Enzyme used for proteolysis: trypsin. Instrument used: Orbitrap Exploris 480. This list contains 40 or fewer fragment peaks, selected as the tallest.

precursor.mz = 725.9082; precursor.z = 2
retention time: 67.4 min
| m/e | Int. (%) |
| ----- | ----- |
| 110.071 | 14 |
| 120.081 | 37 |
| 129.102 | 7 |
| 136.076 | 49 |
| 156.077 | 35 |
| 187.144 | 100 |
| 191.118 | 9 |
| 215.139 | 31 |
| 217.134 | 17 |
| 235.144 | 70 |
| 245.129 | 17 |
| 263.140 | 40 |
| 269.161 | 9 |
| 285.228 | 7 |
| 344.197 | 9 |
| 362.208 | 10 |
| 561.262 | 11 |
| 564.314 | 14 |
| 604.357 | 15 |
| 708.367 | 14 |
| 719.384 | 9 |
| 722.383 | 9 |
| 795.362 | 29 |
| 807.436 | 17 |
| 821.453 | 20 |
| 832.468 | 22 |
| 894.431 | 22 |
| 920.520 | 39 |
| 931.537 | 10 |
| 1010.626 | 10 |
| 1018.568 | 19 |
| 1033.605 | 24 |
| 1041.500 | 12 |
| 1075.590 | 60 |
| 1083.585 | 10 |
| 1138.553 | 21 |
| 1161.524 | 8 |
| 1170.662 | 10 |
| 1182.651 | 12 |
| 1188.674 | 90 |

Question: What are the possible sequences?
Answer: YVLGSVLDHVVLH
Confidence: 0.99

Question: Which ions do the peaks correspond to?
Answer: Imm-H 110.071, Imm-Y 136.076, y1 156.077, a2 235.144, b2-H2O 245.129, b2 263.140, y2 269.161, y5 604.357, y6 719.384, y7 832.468, y8 931.537, y9 1018.568, y10 1075.590, b10 1083.585, y11-H2O 1170.662, b11 1182.651, y11 1188.674

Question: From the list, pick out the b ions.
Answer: b2, b10 and b11.